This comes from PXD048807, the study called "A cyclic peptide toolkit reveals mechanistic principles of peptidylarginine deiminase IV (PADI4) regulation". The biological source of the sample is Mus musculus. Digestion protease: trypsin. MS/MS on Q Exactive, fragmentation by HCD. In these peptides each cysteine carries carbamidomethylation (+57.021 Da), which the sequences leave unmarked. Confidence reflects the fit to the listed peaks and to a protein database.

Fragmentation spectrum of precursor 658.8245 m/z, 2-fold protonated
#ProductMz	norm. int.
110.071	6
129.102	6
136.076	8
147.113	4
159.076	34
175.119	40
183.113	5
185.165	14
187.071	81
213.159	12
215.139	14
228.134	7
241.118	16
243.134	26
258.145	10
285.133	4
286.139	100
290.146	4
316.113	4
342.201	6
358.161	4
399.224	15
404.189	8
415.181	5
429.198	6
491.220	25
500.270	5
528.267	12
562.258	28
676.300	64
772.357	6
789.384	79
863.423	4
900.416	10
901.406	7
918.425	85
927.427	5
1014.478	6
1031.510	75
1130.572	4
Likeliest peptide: DAVLELNASNDR - almost certain
PTMs: none
Formula: C53H89N17O22
Monoisotopic mass: 1315.6368 Da
Cleavages seen: 10 of 11
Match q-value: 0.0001
Organism: Mus musculus
Measured neutral mass: 1315.634 Da
Residues the ladder does not order: D1-A2
Peak identities:
| m/z | ion |
|---|---|
| 286.139 | b3 |
| 918.425 | y8 |
| 187.071 | b2 |
| 789.384 | y7 |
| 1031.510 | y9 |
| 676.300 | y6 |
| 175.119 | y1 |
| 159.076 | a2 |
| 562.258 | y5 |
| 243.134 | int LE |
| 491.220 | y4 |
| 399.224 | b4 |
| 215.139 | int LE-CO |
| 185.165 | int VL-CO |
| 528.267 | b5 |
| 213.159 | int VL |
| 258.145 | a3 |
| 900.416 | y8-H2O |
| 404.189 | y3 |
| 901.406 | y8-NH3 |
| 228.134 | int LN |
| 342.201 | int VLE |
| 772.357 | y7-NH3 |
| 1014.478 | y9-NH3 |
| 500.270 | a5 |
| 1130.572 | y10 |
| 290.146 | y2 |